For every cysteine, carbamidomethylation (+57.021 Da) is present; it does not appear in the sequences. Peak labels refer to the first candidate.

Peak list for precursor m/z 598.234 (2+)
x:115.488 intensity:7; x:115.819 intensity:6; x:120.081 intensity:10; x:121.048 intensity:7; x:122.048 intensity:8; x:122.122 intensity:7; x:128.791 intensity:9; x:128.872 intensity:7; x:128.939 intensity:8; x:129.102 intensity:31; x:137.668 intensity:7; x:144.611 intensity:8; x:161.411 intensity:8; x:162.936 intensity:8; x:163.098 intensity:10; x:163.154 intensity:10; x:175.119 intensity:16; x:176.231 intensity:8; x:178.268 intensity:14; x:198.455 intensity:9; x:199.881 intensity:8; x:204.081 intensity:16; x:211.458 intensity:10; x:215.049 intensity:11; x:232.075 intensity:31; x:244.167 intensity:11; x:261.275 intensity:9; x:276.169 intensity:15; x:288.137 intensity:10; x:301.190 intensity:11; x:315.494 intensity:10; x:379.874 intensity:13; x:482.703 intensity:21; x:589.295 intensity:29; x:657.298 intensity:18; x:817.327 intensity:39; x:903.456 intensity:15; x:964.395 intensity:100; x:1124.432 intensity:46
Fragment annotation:
mz,ion
964.395,y7
1124.432,y8
817.327,y6
232.075,b2
482.703,y7^2
657.298,y5
175.119,y1
204.081,a2
276.169,y2
120.081,F immonium
Best match: ACFCDEHTR, probability 99%
Mods: only the fixed ones; Molecular formula: C47H70N16O17S2; Calculated mass: 1194.4546 Da; Explained intensity: 50%; Backbone bonds with an ion: 6 of 8; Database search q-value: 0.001; Protein: Zinc finger protein 330 (Znf330, Q922H9); Protein positions: 191-199; Taxon: Mus musculus; Stretches of unproven order: D5-H7

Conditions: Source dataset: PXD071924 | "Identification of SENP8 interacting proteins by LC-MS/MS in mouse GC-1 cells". This one is from Mus musculus. The study asks which proteins interact with the deneddylase SENP8 in the mouse spermatogonial cell line GC-1. Flag-tagged SENP8 was overexpressed and pulled down with anti-Flag beads, and the pull-down was compared with a negative control pull-down by label-free LC-MS/MS. The sample: strain: GC-1 spermatogonial cell line; material: cell lysate; extract: anti-Flag immunoprecipitation, in-gel digest. Digest: trypsin. What were the spectra measured on? Orbitrap Fusion Lumos. Fragment peaks have been charge-reduced to 1+ wherever their charge could be determined.